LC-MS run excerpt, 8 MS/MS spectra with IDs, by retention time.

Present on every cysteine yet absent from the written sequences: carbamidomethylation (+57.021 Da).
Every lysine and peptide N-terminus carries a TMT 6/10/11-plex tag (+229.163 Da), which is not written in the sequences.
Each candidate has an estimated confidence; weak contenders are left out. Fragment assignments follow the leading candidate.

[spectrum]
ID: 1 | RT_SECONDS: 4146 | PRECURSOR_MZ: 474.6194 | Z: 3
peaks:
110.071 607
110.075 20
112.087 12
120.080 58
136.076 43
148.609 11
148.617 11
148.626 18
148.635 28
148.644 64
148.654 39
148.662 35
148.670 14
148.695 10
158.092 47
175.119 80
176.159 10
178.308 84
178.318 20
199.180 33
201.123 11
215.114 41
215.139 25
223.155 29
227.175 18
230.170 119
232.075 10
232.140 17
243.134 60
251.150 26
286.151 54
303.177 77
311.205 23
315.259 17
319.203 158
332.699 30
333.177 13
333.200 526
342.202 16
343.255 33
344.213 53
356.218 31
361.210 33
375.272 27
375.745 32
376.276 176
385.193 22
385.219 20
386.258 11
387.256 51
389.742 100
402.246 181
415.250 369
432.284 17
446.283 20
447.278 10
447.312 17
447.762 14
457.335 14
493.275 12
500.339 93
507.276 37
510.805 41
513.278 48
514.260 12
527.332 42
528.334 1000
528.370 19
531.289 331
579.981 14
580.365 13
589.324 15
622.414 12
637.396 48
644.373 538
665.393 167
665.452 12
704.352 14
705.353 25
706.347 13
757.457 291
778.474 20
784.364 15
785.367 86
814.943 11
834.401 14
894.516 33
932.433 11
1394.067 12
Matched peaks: y1 +R 175.12, y2 +G 232.14, y3 +A 303.18, y4 +V 402.25, y5 +E 531.29, y6 +L 644.37, y7 +L 757.46, y8 +H 894.52, y8++ 447.76, b1 +N 344.21, b2 +A 415.25, b3 +L 528.33, b4 +H 665.39, b4++ 333.20, b5 +L 778.47, b5++ 389.74, b6++ +L 446.28, b7++ +E 510.81, y1-NH3 158.09, y2-NH3 215.11, y3-NH3 286.15, y4-NH3 385.22, y5-H2O 513.28, y5-NH3 514.26, a2 387.26, a3 500.34, a4 637.40, int. LL-CO 199.18, int. LE-CO 215.14, int. LH-CO 223.16, int. LL 227.18, int. LE 243.13, int. LH 251.15, int. LEV 342.20, int. LLE 356.22, int. HLLE 493.28, imm H 110.07, imm R-NH3 112.09, cleaved tag 230.17
Proposed peptides:
* NALHLLEVAGR: 99%
Mods: only the fixed ones
Chemical formula: C60[13C]4H109N18[15N]O17
Calculated mass: 1420.8353 Da
Error: +0.7 ppm
Intensity explained: 78%
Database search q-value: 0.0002
Neutral mass: 1420.836 Da

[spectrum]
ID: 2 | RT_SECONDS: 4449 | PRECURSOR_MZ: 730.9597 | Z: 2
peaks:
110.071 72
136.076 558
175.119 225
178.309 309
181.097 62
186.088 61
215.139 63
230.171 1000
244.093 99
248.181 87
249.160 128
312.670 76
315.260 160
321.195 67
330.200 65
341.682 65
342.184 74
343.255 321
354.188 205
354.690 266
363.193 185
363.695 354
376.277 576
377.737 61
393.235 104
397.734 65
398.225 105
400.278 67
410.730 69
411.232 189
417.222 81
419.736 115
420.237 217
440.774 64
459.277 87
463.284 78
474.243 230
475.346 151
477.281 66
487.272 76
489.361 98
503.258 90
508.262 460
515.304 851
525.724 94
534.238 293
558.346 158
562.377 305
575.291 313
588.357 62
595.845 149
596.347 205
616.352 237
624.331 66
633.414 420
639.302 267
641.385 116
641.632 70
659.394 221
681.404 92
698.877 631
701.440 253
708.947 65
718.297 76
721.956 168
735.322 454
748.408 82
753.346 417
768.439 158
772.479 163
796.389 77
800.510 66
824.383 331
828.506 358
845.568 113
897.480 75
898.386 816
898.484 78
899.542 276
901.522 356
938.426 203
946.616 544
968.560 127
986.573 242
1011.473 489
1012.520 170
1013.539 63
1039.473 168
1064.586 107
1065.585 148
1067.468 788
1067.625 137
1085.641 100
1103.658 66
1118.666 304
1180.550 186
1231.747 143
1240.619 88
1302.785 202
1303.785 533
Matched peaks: y1 +K 376.28, y2 +V 475.35, y3 +S 562.38, y4 +A 633.41, y6 +IV 845.57, y7 +T 946.62, y9 +GD 1118.67, b1 +L 343.26, b2 +G 400.28, b3 +D 515.30, b4 +T 616.35, b6 +IV 828.51, b7 +A 899.54, b8 +S 986.57, b9 +V 1085.64, b8-H2O 968.56, b9-H2O 1067.63, a1 315.26, a4 588.36, a6 800.51, precursor-H2O++ 721.96, cleaved tag 230.17
Proposed peptides:
* LGDTIVASVK: 99%
Mods: only the fixed ones
Chemical formula: C60[13C]8H119N13[15N]2O19
Calculated mass: 1459.9016 Da
Error: +2.2 ppm
Intensity explained: 31%
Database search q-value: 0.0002
Neutral mass: 1459.905 Da

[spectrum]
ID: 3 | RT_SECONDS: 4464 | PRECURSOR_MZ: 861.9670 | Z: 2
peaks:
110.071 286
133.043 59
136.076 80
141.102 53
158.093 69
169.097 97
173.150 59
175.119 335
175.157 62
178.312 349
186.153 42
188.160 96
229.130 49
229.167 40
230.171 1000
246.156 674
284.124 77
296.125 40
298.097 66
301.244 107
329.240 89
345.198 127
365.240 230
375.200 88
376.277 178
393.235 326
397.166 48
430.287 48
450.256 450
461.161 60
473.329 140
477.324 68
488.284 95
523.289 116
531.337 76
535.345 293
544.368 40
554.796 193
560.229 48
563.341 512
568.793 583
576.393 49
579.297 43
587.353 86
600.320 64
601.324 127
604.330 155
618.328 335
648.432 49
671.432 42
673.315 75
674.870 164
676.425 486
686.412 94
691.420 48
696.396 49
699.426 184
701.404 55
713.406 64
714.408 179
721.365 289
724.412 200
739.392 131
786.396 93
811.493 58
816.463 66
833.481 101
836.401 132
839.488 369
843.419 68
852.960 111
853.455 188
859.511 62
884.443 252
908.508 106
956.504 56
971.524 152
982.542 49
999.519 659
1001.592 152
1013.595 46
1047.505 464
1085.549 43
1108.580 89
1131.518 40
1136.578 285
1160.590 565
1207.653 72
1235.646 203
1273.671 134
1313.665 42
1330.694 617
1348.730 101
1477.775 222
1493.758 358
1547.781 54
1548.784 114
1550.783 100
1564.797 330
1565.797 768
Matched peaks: y1 +R 175.12, y2 +A 246.16, y3 +E 375.20, y4 +I 488.28, y5 +V 587.35, y6 +H 724.41, y7 +C 884.44, y8 +Y 1047.51, y9 +L 1160.59, y10 +I 1273.67, y11 +G 1330.69, b1 +Y 393.24, b2 +G 450.26, b3 +I 563.34, b4 +L 676.43, b5 +Y 839.49, b6 +C 999.52, b7 +H 1136.58, b7++ 568.79, b8 +V 1235.65, b8++ 618.33, b9 +I 1348.73, b9++ 674.87, b10 +E 1477.78, b10++ 739.39, y1-NH3 158.09, y2-NH3 229.13, y11-NH3 1313.67, a1 365.24, a3 535.35, a4 648.43, a5 811.49, a6 971.52, a7 1108.58, a8 1207.65, precursor-H2O++ 852.96, precursor-NH3++ 853.46, int. CH 298.10, int. CHV 397.17, int. YCH 461.16, int. YCHV 560.23, imm H 110.07, imm C(cam) 133.04, imm Y 136.08, cleaved tag 230.17
Proposed peptides:
* YGILYCHVIEAR: 99%
Mods: only the fixed ones
Chemical formula: C76[13C]4H124N19[15N]O20S
Calculated mass: 1721.9126 Da
Error: +4.0 ppm
Intensity explained: 64%
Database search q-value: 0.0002
Protein: 12-oxophytodienoate reductase 1 (OPR1, Q8LAH7)
Neutral mass: 1721.919 Da

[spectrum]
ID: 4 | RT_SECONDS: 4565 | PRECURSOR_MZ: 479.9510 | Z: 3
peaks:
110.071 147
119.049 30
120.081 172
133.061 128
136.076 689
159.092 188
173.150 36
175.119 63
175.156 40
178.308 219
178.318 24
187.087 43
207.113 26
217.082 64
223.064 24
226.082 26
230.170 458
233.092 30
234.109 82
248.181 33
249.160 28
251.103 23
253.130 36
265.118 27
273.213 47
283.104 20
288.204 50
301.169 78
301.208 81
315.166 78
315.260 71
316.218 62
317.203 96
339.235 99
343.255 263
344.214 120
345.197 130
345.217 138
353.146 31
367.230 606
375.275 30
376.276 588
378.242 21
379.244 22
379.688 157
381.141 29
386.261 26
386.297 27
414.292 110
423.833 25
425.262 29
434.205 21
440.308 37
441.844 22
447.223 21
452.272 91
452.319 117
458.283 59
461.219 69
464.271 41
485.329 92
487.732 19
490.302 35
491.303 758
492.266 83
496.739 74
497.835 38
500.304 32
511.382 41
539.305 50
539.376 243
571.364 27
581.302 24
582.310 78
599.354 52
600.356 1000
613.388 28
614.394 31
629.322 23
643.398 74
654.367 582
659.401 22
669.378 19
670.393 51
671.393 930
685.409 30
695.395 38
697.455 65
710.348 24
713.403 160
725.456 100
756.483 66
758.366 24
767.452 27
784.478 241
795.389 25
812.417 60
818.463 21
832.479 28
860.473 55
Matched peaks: y1 +K 376.28, y2 +D 491.30, y3 +Y 654.37, y4 +L 767.45, b1 +A 301.21, b2 +L 414.29, b3 +A 485.33, b4 +D 600.36, b5 +A 671.39, b6 +L 784.48, a1 273.21, a2 386.30, a5 643.40, a6 756.48, imm Y 136.08, cleaved tag 230.17
Proposed peptides:
* ALADALYDK: 99%
Mods: only the fixed ones
Chemical formula: C60[13C]8H110N12[15N]2O19
Calculated mass: 1436.8281 Da
Error: +2.1 ppm
Intensity explained: 50%
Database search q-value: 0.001
Protein: Monogalactosyldiacylglycerol synthase 1, chloroplastic (MGD1, O81770)
Neutral mass: 1436.831 Da

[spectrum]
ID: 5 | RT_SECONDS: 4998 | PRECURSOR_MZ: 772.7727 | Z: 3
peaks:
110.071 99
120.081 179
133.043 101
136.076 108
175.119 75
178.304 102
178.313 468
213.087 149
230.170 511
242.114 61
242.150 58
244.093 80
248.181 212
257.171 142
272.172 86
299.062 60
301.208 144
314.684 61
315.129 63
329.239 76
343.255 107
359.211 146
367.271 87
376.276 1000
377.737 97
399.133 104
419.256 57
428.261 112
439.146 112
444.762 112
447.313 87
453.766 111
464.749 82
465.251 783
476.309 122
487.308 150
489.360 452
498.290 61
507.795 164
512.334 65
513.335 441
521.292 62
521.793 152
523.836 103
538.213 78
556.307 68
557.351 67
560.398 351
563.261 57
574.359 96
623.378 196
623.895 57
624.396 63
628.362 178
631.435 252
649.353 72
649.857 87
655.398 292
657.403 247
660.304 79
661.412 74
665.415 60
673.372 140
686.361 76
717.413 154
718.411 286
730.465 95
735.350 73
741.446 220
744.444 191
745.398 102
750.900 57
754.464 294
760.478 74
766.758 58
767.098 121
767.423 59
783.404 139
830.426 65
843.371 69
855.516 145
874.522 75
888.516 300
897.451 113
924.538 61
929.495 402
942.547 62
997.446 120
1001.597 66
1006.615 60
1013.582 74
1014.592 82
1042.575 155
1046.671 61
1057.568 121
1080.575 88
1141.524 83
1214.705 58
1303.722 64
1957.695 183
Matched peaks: y1 +K 376.28, y2 +H 513.34, y2++ 257.17, y3 +D 628.36, y3++ 314.68, y4 +L 741.45, y5 +F 888.52, y5++ 444.76, y6 +L 1001.60, y9 +TNS 1303.72, b1 +A 301.21, b3 +VS 487.31, b5 +PA 655.40, b6 +V 754.46, b7 +T 855.52, b8 +S 942.55, b9 +A 1013.58, b8-H2O 924.54, precursor-NH3+++ 767.10, imm H 110.07, imm F 120.08, cleaved tag 230.17, b9 iso1 1014.59
Proposed peptides:
* AVSPAVTSATNSLFLDHK: 99%
Mods: only the fixed ones
Chemical formula: C98[13C]8H172N24[15N]2O31
Calculated mass: 2315.2891 Da
Error: +3.1 ppm
Intensity explained: 33%
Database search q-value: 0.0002
Neutral mass: 2315.296 Da

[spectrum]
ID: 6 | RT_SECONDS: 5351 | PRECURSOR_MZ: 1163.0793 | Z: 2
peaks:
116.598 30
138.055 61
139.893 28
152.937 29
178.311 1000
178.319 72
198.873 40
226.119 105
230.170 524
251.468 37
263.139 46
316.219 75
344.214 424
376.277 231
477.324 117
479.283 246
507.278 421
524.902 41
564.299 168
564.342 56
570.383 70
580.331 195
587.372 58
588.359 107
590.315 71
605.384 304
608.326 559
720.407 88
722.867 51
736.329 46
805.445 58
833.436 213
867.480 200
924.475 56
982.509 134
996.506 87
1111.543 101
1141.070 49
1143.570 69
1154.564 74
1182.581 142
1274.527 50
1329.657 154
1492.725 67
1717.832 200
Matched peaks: y1 +K 376.28, y2 +T 477.32, y3 +Q 605.38, y4 +D 720.41, y5 +F 867.48, y6 +D 982.51, y7 +E 1111.54, y8 +A 1182.58, y9 +F 1329.66, y10 +Y 1492.73, y12 +PQ 1717.83, b1 +N 344.21, b2 +Y 507.28, b3 +T 608.33, b5 +PQ 833.44, b6 +Y 996.51, b7 +F 1143.57, y3-H2O 587.37, y3-NH3 588.36, b3-H2O 590.32, a1 316.22, a2 479.28, a3 580.33, a5 805.45, precursor-NH3++ 1154.56, int. PQ 226.12, int. PQYFAE 736.33, cleaved tag 230.17
Proposed peptides:
* NYTPQYFAEDFDQTK: 99%
Mods: only the fixed ones
Chemical formula: C101[13C]8H155N21[15N]2O33
Calculated mass: 2324.1367 Da
Error: +3.2 ppm
Intensity explained: 73%
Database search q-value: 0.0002
Neutral mass: 2324.144 Da

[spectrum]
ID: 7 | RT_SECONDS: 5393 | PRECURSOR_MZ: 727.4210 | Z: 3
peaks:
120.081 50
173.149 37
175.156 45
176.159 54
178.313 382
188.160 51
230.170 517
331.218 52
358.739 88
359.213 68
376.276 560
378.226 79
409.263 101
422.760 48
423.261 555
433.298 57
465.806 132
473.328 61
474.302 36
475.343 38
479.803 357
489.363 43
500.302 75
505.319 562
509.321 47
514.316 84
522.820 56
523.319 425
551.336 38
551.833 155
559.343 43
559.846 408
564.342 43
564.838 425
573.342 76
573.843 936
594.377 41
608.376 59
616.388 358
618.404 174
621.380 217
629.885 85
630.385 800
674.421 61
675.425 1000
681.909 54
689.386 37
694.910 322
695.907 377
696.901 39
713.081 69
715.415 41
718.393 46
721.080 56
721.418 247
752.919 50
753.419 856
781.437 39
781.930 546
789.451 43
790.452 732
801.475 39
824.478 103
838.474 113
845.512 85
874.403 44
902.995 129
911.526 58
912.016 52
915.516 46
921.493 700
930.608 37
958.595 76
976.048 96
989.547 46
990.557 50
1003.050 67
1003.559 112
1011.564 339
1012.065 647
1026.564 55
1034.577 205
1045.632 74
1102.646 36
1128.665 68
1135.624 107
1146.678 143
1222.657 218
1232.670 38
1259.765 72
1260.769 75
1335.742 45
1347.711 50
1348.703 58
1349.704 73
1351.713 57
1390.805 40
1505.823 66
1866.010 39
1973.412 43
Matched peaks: y1 +K 376.28, y2 +E 505.32, y3 +L 618.40, y4 +G 675.43, y5 +D 790.45, y6 +M 921.49, y7 +L 1034.58, y8 +T 1135.62, y9 +S 1222.66, y10 +I 1335.74, y12++ +KE 911.53, b1 +E 359.21, b2++ +K 358.74, b3 +E 845.51, b3++ 423.26, b4 +I 958.60, b4++ 479.80, b5 +S 1045.63, b5++ 523.32, b6 +T 1146.68, b6++ 573.84, b7 +L 1259.77, b7++ 630.39, b8 +M 1390.81, b8++ 695.91, b9 +D 1505.82, b9++ 753.42, b10++ +G 781.93, b11++ +L 838.47, b12++ +E 903.00, b5-H2O++ 514.32, b6-H2O 1128.67, b6-H2O++ 564.84, b7-H2O++ 621.38, a1 331.22, a4 930.61, precursor-H2O+++ 721.42, cleaved tag 230.17, b7 iso1 1260.77
Proposed peptides:
* EKEISTLMDGLEK: 99%
Mods: only the fixed ones
Chemical formula: C87[13C]12H169N18[15N]3O30S
Calculated mass: 2179.2379 Da
Error: +1.5 ppm
Intensity explained: 68%
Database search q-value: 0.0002
Neutral mass: 2179.241 Da

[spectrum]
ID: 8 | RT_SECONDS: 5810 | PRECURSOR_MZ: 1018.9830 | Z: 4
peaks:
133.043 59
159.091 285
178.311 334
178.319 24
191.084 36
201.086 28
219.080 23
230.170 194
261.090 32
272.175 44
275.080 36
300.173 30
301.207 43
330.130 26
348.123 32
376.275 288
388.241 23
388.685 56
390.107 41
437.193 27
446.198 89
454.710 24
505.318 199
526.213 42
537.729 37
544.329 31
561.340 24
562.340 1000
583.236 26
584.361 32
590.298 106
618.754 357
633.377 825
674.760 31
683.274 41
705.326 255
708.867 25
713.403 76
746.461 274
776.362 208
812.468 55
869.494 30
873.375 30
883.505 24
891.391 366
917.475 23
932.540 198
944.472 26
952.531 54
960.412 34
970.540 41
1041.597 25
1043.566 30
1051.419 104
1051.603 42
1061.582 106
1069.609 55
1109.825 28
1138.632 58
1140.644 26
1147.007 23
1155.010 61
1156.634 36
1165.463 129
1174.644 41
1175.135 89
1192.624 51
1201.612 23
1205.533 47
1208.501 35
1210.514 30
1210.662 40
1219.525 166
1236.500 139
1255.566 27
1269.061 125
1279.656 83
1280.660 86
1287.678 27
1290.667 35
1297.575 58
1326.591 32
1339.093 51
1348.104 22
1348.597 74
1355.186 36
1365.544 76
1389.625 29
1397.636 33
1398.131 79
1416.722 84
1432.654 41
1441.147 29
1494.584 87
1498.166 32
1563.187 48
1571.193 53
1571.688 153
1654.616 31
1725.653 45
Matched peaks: y1 +K 376.28, y2 +E 505.32, y3 +G 562.34, y4 +A 633.38, y5 +L 746.46, y6 +W 932.54, y7 +E 1061.58, y8 +M 1192.62, y9 +S 1279.66, b1 +A 301.21, b2 +S 388.24, b4 +SD 590.30, b5 +D 705.33, b6 +A 776.36, b7 +D 891.39, b8 +C 1051.42, b9 +N 1165.46, b10 +A 1236.50, b11 +E 1365.54, b12 +E 1494.58, b13 +C 1654.62, b14 +A 1725.65, b17++ +PEK 1155.01, b18++ +E 1219.53, b19++ +V 1269.06, b20++ +G 1297.58, b21++ +T 1348.10, b22++ +V 1397.64, b23++ +S 1441.15, b25++ +ME 1571.19, y3-H2O 544.33, y7-H2O 1043.57, b7-H2O 873.38, b18-H2O++ 1210.51, b21-H2O++ 1339.09, b24-NH3++ 1498.17, a10 1208.50, int. SM-CO 191.08, int. AE 201.09, int. SM 219.08, int. ME 261.09, int. WL-CO 272.18, int. CN 275.08, int. WL 300.17, int. AEE 330.13, int. SME 348.12, int. DCN 390.11, int. PEK 584.36, int. PEKE 713.40, int. PEKEV 812.47, int. PEKEVG 869.49, imm C(cam) 133.04, imm W 159.09, cleaved tag 230.17, y9 iso1 1280.66, b22++ iso1 1398.13, b25++ iso1 1571.69
Proposed peptides:
* ASSDDADCNAEECAPEKEVGTVSMEWLAGEK: 99%
Mods: only the fixed ones
Chemical formula: C161[13C]12H273N40[15N]3O63S3
Calculated mass: 4071.8956 Da
Error: +1.8 ppm
Intensity explained: 75%
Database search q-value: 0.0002
Neutral mass: 4071.903 Da

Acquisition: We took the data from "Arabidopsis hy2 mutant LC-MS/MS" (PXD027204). Sample species: Arabidopsis thaliana. Conditions of this sample: strain: Col-4; material: seedlings; genotype: wild type; medium: half-strength Murashige and Skoog, 1% sucrose, agar; fraction: 5. Proteins were digested with trypsin. Instrument: Orbitrap Fusion Lumos, HCD.